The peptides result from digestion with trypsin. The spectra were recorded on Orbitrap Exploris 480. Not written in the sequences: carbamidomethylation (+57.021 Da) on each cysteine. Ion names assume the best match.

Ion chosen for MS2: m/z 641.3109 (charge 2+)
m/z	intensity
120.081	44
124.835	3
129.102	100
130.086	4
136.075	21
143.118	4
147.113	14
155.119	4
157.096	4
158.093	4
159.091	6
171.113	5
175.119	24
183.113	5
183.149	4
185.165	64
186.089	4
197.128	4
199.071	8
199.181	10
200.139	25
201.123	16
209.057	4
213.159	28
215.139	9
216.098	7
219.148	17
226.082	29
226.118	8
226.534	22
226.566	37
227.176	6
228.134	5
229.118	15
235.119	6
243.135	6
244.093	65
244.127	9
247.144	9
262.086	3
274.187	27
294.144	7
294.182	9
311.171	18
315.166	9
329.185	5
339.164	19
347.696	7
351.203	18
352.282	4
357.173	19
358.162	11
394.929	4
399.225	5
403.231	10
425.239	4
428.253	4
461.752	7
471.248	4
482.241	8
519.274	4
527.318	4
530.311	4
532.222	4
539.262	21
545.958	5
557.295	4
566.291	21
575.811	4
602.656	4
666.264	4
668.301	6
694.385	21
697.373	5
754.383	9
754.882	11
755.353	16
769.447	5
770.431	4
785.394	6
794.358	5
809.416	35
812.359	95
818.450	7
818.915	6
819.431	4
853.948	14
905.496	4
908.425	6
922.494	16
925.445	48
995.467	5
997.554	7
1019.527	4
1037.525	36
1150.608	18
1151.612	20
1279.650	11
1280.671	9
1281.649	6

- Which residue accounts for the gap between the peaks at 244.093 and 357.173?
  The difference is 113.080, which corresponds to leucine or isoleucine (L/I), residue mass 113.084.

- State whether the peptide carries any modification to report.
  No.

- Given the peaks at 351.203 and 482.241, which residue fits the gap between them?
  The spacing of 131.038 matches methionine (M), whose residue mass is 131.040.

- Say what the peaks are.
  120.08 is imm F, 129.10 is y1-H2O, 130.09 is y1-NH3, 147.11 is y1, 216.10 is a2, 226.08 is b2-H2O, 244.09 is b2, 294.18 is y2, 329.19 is a3, 339.16 is b3-H2O, 351.20 is y3, 357.17 is b3, 482.24 is y4, 539.26 is y5, 668.30 is y6, 755.35 is y7, 794.36 is y8-H2O, 812.36 is y8, 908.43 is y9-NH3, 925.45 is y9

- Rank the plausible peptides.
  ENLLGSEGMGFK
Reliability: confident, 99%

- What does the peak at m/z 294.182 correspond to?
  m/z 294.182 = y2; the last 2 residues (FK), charge 1+.

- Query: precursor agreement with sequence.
  The calculated value is m/z 641.3108, and the resulting error is +0.1 ppm.

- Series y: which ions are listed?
  y1, y2, y3, y4, y5, y6, y7, y8 and y9.

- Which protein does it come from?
  Acyl-CoA dehydrogenase (Ferpe_1160, H9UCL6), residues 222 to 233.